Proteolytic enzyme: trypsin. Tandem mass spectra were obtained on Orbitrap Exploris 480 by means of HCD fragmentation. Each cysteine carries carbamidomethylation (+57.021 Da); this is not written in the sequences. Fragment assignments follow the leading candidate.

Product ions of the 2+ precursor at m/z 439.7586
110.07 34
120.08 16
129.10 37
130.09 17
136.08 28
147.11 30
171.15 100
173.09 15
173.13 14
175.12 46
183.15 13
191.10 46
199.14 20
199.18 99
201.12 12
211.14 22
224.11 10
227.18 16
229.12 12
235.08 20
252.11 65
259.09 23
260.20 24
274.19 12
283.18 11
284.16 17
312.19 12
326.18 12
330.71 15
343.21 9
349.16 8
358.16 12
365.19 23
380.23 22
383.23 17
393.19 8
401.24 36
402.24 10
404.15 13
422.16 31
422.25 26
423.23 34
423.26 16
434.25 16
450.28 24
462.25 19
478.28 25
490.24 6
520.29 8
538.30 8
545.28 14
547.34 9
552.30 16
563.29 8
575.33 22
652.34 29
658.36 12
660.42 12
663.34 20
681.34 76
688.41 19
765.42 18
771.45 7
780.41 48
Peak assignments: {"191.10": "y2 +TA", "401.24": "y4 +PL", "538.30": "y5 +H", "652.34": "y6 +N", "765.42": "y7 +I", "227.18": "b2 +LI", "478.28": "b4 +NH", "575.33": "b5 +P", "688.41": "b6 +L", "173.09": "y2-H2O", "383.23": "y4-H2O", "520.29": "y5-H2O", "771.45": "b7-H2O", "199.18": "a2", "450.28": "a4", "547.34": "a5", "660.42": "a6", "312.19": "internal PLT", "349.16": "internal NHP", "365.19": "internal INH", "462.25": "internal INHP", "110.07": "H immonium"}
Suggested sequence: LINHPLTA
Posterior probability: 99%
Modified residues: none
Precursor error: +0.6 ppm
Intensity explained: 34%
Bond coverage: 6 of 7
Specificity: one end was not made by the enzyme
Residues the ladder does not order: T7-A8